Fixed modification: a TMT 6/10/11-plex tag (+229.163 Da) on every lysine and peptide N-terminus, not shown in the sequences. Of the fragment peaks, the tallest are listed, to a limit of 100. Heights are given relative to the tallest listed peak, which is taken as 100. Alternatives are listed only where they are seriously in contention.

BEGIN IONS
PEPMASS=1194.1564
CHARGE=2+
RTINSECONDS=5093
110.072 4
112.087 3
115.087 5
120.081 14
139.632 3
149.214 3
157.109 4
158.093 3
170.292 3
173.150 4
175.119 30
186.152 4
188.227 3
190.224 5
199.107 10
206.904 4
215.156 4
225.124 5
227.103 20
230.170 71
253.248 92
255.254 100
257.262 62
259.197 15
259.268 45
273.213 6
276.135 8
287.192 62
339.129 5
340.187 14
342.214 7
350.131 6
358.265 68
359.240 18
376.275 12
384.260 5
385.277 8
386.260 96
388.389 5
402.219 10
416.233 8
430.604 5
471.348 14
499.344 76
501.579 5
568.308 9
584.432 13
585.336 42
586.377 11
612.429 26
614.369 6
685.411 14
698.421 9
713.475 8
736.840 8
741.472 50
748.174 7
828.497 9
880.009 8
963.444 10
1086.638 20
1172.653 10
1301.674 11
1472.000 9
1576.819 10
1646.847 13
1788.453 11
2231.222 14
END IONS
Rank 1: GVLLESGSAEEFQLLPELAR
Certainty: confident
PTMs: only the fixed ones | Chemical formula: C104[13C]4H176N25[15N]O34 | Share of listed intensity explained: 59% | Cleavages seen: 12 of 19 | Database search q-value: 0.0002 | Protein's organism: Pisum sativum | Measured neutral mass: 2386.298 Da | Stretches of unproven order: G7-E11, F12-Q13, P16-E17, L18-A19
What each peak is: imm. R-NH3 = 112.09; imm. F = 120.08; y1-H2O = 157.11; y1-NH3 = 158.09; y1 = 175.12; int(PE-CO) = 199.11; int(PE) = 227.10; tag ion = 230.17; a1 = 259.20; int(FQ) = 276.14; b1 = 287.19; int(LPE) = 340.19; y3-NH3 = 342.21; a2 = 358.27; y3 = 359.24; b2 = 386.26; a3 = 471.35; b3 = 499.34; y5-NH3 = 568.31; a4 = 584.43; y5 = 585.34; b4 = 612.43; y6 = 698.42; a5 = 713.48; b5 = 741.47; b6 = 828.50; y9 = 1086.64; b11 = 1301.67; b13 = 1576.82; y15 = 1646.85

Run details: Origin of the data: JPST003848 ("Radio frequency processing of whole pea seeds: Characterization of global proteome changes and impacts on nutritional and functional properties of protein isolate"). The sample derives from Lathyrus oleraceus subsp. oleraceus. Peptides were generated by digestion with trypsin. What were the spectra measured on? Q Exactive.